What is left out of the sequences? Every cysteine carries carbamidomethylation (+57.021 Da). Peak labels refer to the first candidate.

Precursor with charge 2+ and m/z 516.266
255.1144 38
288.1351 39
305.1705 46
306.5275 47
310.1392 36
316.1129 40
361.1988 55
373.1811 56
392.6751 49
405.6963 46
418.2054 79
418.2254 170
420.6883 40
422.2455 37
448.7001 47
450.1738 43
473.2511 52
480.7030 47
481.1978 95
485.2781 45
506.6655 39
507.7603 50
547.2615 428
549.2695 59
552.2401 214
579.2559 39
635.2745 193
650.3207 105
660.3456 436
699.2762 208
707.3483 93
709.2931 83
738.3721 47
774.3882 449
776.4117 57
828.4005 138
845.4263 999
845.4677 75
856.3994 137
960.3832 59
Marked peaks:
y2: 361.20
y4: 547.26
y5: 660.35
y6: 774.39
y7-NH3: 828.40
y7: 845.43
Hits:
  SVANLEGWR [confident]
Formula: C45H70N14O14
Bond coverage: 5 of 8
From protein: HEAT repeat domain-containing protein (CCNA_02636, A0A0H3CB19)
Measured neutral mass: 1030.517 Da
Stretches of unproven order: S1-V2, E6-G7, W8-R9

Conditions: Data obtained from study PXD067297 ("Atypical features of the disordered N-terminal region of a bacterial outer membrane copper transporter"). Species of origin: Caulobacter vibrioides NA1000. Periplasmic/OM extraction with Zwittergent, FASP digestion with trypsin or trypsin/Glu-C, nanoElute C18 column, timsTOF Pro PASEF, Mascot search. Recorded for this sample: strain: NA1000; medium: PYE. Digestion protease: trypsin. The mass spectrometer used for acquisition was timsTOF Pro.